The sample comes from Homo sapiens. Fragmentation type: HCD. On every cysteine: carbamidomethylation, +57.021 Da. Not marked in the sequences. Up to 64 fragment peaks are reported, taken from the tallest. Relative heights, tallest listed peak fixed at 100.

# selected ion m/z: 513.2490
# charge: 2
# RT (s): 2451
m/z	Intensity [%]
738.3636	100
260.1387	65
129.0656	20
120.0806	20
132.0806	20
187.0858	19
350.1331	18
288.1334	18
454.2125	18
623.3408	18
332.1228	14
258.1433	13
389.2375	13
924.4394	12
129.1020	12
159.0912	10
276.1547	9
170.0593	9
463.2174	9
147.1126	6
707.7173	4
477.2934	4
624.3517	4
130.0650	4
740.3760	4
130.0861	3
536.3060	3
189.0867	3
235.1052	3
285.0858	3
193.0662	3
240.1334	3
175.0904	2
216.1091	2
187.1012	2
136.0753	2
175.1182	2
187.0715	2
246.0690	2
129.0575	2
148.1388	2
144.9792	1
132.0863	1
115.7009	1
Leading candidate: TWDSFLEK
Estimated confidence: very strong
PTMs: none | Cleavages seen: 7 of 7 | Measured neutral mass: 1024.483 Da | Order taken from the database: none
Assignments: 147.1126: y(1); 276.1547: y(2); 389.2375: y(3); 536.3060: y(4); 623.3408: y(5); 738.3636: y(6); 924.4394: y(7); 288.1334: b(2); 129.1020: y(1)-H2O; 130.0861: y(1)-NH3; 258.1433: y(2)-H2O; 454.2125: y(7)-NH3++; 260.1387: a(2); 235.1052: int(SF); 332.1228: int(DSF-H2O); 350.1331: int(DSF); 463.2174: int(DSFL); 120.0806: imm(F); 159.0912: imm(W)